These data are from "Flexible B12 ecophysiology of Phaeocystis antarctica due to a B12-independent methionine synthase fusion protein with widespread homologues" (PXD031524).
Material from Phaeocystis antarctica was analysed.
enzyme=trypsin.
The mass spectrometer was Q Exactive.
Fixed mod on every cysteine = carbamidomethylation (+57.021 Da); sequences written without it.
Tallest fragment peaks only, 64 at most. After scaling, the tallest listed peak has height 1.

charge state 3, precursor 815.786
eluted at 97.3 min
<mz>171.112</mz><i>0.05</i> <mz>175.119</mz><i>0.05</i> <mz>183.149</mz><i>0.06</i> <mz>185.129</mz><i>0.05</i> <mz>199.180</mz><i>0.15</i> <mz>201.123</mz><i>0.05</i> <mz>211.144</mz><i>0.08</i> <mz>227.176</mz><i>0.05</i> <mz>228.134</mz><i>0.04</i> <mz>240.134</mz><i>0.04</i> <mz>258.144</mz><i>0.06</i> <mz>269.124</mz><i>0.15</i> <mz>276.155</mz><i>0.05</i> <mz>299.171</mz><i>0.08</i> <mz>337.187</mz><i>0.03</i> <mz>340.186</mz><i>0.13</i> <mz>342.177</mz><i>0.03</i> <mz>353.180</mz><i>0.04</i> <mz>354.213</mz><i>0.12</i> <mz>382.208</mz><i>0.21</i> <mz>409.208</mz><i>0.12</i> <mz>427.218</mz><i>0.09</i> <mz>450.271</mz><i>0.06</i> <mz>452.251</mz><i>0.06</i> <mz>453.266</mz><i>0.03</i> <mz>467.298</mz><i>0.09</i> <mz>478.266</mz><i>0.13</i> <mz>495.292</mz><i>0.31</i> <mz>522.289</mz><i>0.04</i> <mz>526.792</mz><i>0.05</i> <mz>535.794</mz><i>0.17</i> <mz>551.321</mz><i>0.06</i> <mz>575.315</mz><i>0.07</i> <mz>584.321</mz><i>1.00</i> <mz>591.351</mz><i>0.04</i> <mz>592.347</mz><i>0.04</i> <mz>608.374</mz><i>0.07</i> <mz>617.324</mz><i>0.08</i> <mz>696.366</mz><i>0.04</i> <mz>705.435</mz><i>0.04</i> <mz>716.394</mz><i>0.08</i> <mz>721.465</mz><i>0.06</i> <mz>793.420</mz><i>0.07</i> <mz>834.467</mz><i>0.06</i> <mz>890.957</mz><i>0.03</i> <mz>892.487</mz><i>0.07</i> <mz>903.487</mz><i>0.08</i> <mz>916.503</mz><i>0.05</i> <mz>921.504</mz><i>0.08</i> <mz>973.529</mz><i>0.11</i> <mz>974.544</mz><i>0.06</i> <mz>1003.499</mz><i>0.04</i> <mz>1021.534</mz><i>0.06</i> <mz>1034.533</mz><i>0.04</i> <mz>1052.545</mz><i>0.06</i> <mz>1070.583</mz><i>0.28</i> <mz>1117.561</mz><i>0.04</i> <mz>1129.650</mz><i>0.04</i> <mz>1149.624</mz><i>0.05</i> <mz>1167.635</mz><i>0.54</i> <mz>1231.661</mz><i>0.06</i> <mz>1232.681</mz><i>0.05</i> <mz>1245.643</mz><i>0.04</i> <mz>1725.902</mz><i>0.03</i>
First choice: LIPGNILPLESMPPGTVVNQVEK, 99%
Elemental formula: C110H185N27O33S; Monoisotopic mass: 2444.3349 Da; Bond coverage: 11 of 22; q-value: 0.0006; From protein: Ribosomal protein L2 C-terminal domain-containing protein (PANT1444_LOCUS7450, A0A7S0EFU0); Protein positions: 103-125; Organism: Phaeocystis antarctica; Precursor neutral mass: 2444.336 Da
Ion assignments:
* 276.155 = y(2) +EK
* 617.324 = y(5) +NQV
* 716.394 = y(6) +V
* 916.503 = y(8) +TV
* 973.529 = y(9) +G
* 1070.583 = y(10) +P
* 535.794 = y(10)++
* 1167.635 = y(11) +P
* 584.321 = y(11)++
* 227.176 = b(2) +LI
* 495.292 = b(5) +PGN
* 608.374 = b(6) +I
* 721.465 = b(7) +L
* 258.144 = y(2)-H2O
* 526.792 = y(10)-H2O++
* 1149.624 = y(11)-H2O
* 575.315 = y(11)-H2O++
* 478.266 = b(5)-NH3
* 591.351 = b(6)-NH3
* 1129.650 = b(11)-H2O
* 199.180 = a(2)
* 467.298 = a(5)
* 183.149 = internal IP-CO
* 201.123 = internal TV
* 211.144 = internal IP
* 228.134 = internal NI
* 269.124 = internal PGN
* 340.186 = internal PLE
* 342.177 = internal VNQ
* 353.180 = internal PPGT
* 382.208 = internal IPGN
* 427.218 = internal PLES
* 452.251 = internal PPGTV
* 551.321 = internal PPGTVV
* 592.347 = internal PGNILP